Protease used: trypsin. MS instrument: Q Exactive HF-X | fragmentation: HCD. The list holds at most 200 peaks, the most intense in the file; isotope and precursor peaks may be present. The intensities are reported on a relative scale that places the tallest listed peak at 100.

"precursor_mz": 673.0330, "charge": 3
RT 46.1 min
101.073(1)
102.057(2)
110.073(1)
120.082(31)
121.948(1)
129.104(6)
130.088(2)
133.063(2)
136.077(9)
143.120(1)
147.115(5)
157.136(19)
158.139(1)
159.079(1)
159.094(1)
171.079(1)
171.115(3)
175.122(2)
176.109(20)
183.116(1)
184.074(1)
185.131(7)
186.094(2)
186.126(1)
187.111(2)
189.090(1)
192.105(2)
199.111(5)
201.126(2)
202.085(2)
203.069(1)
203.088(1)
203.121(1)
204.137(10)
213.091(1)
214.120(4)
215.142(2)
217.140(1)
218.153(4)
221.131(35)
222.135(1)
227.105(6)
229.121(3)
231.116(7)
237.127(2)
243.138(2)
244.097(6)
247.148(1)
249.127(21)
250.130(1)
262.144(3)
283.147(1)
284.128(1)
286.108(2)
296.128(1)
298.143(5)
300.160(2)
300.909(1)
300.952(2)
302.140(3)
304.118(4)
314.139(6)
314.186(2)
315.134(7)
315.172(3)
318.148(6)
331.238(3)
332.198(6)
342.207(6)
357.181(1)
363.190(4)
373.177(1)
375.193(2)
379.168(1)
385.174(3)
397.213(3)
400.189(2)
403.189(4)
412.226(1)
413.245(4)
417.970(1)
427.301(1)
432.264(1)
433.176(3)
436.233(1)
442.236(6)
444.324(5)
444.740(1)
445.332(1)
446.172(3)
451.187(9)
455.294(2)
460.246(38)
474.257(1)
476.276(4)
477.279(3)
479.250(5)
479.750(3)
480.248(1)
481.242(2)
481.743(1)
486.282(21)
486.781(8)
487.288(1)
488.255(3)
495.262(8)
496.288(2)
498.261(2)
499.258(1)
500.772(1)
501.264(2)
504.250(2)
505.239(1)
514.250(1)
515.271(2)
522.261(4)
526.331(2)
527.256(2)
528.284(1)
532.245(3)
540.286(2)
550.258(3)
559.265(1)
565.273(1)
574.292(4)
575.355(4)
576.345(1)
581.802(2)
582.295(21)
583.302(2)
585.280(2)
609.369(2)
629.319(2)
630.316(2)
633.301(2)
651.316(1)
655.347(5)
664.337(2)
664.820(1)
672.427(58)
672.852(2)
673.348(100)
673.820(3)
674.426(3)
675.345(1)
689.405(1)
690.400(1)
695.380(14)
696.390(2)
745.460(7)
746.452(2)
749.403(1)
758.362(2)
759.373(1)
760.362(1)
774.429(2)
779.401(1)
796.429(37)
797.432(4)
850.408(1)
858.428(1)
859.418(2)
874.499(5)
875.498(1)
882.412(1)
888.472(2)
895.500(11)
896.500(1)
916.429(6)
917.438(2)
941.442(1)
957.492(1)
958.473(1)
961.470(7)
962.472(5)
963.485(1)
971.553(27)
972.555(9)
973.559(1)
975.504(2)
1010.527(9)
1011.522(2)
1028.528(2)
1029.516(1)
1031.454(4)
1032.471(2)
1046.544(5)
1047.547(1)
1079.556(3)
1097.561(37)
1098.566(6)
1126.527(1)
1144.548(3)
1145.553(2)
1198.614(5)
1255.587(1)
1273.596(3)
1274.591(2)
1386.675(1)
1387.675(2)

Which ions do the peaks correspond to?
147.12  y1 +K
363.19  y3 +SE
476.28  y4 +L
575.36  y5 +V
745.46  y7 +AV
874.50  y8 +E
971.55  y9 +P
486.28  y9 2+
171.12  b2 +LG
400.19  b4 +ND
528.28  b5 +K
774.43  b7 +FV
888.47  b8 +N
444.74  b8 2+
975.50  b9 +S
488.26  b9 2+
1046.54  b10 +A
129.10  y1-H2O
130.09  y1-NH3
957.49  b9-H2O
958.47  b9-NH3
479.25  b9-H2O 2+
1028.53  b10-H2O
1029.52  b10-NH3
143.12  a2
102.06  immonium E
120.08  immonium F
477.28  y4 13C
479.75  b9-H2O 2+ 13C
480.25  b9-H2O 2+ 13C2
486.78  y9 2+ 13C
875.50  y8 13C
972.56  y9 13C
973.56  y9 13C2
1047.55  b10 13C

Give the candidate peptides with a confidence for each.
LGNDKFVNSAPEAVVLSEK (near certain, 99%)
Probably co-isolated: FTSDVTLSYQGK/2 at m/z 673.34, with y2 204.14, b2 249.13, y3 332.20, b4 451.19, y4 495.26, b5 550.26, y5 582.30, y6 695.38, y7 796.43, y8 895.50, y9 1010.53, y10 1097.56, y11 1198.61